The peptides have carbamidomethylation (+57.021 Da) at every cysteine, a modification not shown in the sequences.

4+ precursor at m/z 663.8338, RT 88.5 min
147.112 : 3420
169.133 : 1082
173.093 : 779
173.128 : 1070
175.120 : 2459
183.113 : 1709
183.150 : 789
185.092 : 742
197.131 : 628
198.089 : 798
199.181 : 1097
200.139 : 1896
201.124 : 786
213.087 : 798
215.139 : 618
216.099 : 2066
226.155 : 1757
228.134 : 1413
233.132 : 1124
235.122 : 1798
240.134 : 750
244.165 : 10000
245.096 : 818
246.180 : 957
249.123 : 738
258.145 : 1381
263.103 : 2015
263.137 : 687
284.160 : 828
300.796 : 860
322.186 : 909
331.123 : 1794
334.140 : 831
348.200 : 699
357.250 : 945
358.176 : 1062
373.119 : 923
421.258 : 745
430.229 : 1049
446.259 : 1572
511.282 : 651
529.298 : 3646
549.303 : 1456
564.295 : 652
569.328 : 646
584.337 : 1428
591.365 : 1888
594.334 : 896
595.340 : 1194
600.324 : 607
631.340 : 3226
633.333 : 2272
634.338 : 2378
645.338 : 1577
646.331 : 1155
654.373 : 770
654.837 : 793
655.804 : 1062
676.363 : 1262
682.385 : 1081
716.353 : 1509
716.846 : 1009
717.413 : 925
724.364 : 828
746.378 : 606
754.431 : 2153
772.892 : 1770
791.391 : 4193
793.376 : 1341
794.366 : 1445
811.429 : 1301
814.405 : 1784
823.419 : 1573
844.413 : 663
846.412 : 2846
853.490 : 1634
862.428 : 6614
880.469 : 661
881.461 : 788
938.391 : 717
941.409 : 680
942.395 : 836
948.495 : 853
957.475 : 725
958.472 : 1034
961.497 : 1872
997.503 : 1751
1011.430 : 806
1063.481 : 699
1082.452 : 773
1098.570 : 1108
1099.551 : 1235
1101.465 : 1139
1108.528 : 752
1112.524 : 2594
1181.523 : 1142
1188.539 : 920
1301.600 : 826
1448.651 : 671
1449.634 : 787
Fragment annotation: y1 147.112, y2 244.165, y3 357.250, y5 591.365, y6 754.431, y7 853.490, y12(2+) 716.353, y13(2+) 772.892, y14(2+) 846.412, b2 258.145, b4 430.229, b5 529.298, b6 676.363, b7 791.391, b8 862.428, b9 961.497, b10 1108.528, y2-18 226.155, b2-18 240.134, b5-18 511.282, b8-18 844.413, int. FDA 334.140, int. PHL 348.200
Potential peptides:
1. KETAVFDAVM(ox)ICSGHHVYPHLPK (99%)
PTMs: oxidation on M10; Precursor mass error: +2.7 ppm; Bond coverage: 15 of 22; Taxon: Rattus norvegicus; Order taken from the database: K1-E2, T3-A4, C12-H16, P19-H20
Apparently also in the isolation window: VPSTIACQSTM(ox)CPDVFR, charge 3, m/z 662.30; its peaks: y1 175.120, b3 284.160, y2 322.186, y3 421.258, b6 569.328, y5 633.333

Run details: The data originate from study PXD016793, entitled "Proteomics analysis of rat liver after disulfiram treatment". Sample from Rattus norvegicus. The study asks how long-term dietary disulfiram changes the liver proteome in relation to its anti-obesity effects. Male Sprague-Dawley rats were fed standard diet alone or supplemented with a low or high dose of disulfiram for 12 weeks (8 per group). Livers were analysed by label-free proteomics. Experimental condition: strain: Sprague-Dawley; material: liver; treatment: disulfiram; dose: 100 mg/kg body weight; medium: standard diet; time: 12 weeks. enzyme=trypsin. Measured on Q Exactive (HCD).